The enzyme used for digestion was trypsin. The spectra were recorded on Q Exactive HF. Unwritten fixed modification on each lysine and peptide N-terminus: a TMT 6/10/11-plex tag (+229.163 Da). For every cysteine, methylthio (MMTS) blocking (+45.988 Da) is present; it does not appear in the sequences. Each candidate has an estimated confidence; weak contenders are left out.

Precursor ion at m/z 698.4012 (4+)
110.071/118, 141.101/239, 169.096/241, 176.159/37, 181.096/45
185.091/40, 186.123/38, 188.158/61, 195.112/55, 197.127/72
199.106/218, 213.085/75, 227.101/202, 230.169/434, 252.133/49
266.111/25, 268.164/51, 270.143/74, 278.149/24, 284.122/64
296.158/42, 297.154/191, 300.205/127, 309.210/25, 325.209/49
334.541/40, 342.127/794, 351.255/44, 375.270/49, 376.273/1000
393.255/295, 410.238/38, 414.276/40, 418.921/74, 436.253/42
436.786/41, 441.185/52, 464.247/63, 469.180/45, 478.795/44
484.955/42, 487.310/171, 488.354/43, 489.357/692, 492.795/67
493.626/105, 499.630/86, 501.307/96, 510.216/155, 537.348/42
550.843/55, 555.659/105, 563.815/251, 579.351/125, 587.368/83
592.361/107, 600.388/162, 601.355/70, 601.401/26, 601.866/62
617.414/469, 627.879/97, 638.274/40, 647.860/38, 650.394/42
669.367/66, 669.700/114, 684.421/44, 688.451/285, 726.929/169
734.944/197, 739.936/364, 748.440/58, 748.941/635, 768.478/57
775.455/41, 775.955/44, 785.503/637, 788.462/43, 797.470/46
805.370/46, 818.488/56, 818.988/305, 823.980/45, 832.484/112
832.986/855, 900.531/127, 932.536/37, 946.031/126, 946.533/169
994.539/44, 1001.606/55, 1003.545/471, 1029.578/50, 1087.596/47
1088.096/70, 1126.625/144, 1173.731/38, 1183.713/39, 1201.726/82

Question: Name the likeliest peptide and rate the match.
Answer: {"KREEVTPPTPAPEDPAQLK": "99%"}

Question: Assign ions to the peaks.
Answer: 376.273 [y1]; 489.357 [y2]; 617.414 [y3]; 309.210 [y3(2+)]; 688.451 [y4]; 785.503 [y5]; 393.255 [y5(2+)]; 900.531 [y6]; 1029.578 [y7]; 1126.625 [y8]; 563.815 [y8(2+)]; 647.860 [y10(2+)]; 436.786 [b3(2+)]; 1001.606 [b4]; 501.307 [b4(2+)]; 334.541 [b4(3+)]; 550.843 [b5(2+)]; 1201.726 [b6]; 748.941 [b9(2+)]; 499.630 [b9(3+)]; 797.470 [b10(2+)]; 832.986 [b11(2+)]; 555.659 [b11(3+)]; 946.031 [b13(2+)]; 1003.545 [b14(2+)]; 669.367 [b14(3+)]; 1087.596 [b16(2+)]; 600.388 [y3-17]; 768.478 [y5-17]; 492.795 [b4-17(2+)]; 1183.713 [b6-18]; 592.361 [b6-18(2+)]; 739.936 [b9-18(2+)]; 788.462 [b10-18(2+)]; 823.980 [b11-18(2+)]; 994.539 [b14-18(2+)]; 1173.731 [a6]; 141.101 [internal PA-28]; 169.096 [internal PA]; 181.096 [internal TP-18]; 185.091 [internal DP-28]; 195.112 [internal PP]; 199.106 [internal TP]; 213.085 [internal DP]; 227.101 [internal PE]; 252.133 [internal TPA-18]; 270.143 [internal TPA]; 278.149 [internal TPP-18]; 284.122 [internal DPA]; 296.158 [internal TPP]; 297.154 [internal PAQ]; 342.127 [internal PED]; 410.238 [internal PAQL]; 464.247 [internal PPTPA]; 510.216 [internal PAPED]; 638.274 [internal PEDPAQ]; 230.169 [intact tag]; 669.700 [b14(3+) 13C]; 946.533 [b13(2+) 13C]; 1088.096 [b16(2+) 13C]

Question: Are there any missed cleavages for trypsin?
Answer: 2: after K1 and R2.

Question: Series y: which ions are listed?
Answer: y1, y2, y3, y4, y5, y6, y7, y8 and y10.

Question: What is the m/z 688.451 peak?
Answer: m/z 688.451 is y4: the last 4 residues (AQLK), charge 1+.

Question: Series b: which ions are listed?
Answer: b3, b4, b5, b6, b9, b10, b11, b13, b14 and b16.